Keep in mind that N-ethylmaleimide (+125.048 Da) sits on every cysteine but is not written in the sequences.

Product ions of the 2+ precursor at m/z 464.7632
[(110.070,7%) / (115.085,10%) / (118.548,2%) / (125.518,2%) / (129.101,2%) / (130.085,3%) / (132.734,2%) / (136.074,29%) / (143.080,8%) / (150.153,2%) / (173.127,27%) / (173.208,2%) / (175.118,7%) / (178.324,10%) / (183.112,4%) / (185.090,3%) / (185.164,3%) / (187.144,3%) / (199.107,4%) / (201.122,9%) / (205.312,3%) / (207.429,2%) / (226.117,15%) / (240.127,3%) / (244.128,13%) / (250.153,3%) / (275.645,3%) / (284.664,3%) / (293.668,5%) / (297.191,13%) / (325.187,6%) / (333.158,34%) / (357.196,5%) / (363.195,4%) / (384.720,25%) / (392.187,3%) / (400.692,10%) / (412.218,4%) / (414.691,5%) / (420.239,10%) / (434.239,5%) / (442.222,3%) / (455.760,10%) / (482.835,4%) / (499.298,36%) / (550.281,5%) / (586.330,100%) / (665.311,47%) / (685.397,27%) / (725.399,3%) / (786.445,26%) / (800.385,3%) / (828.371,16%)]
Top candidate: AATVSPQVR (confidence 99%)
PTMs: none
Chemical formula: C39H69N13O13
Calculated mass: 927.5138 Da
Matched intensity: 59%
Bond coverage: 5 of 8
Observed mass: 927.512 Da
Cleavage: one end was not made by the enzyme
Ion assignments:
a2: 115.085
b2: 143.080
int TV-CO: 173.127
y1: 175.118
int TV-H2O: 183.112
int SP: 185.090
int TV: 201.122
b3-H2O: 226.117
b3: 244.128
y4++: 250.153
y5-H2O++: 284.664
y5++: 293.668
b4-H2O: 325.187
y7-H2O++: 384.720
b5-H2O: 412.218
y8-H2O++: 420.239
precursor-H2O++: 455.760
y4: 499.298
y5: 586.330
y6: 685.397
y7: 786.445

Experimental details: The study's record names Yarrowia lipolytica and Rhodotorula toruloides. Sample conditions: strain: IFO0880; material: cells; method: label-free data-dependent acquisition, Orbitrap Fusion Lumos. Protease for the digest: trypsin. The experiment used HCD for fragmentation.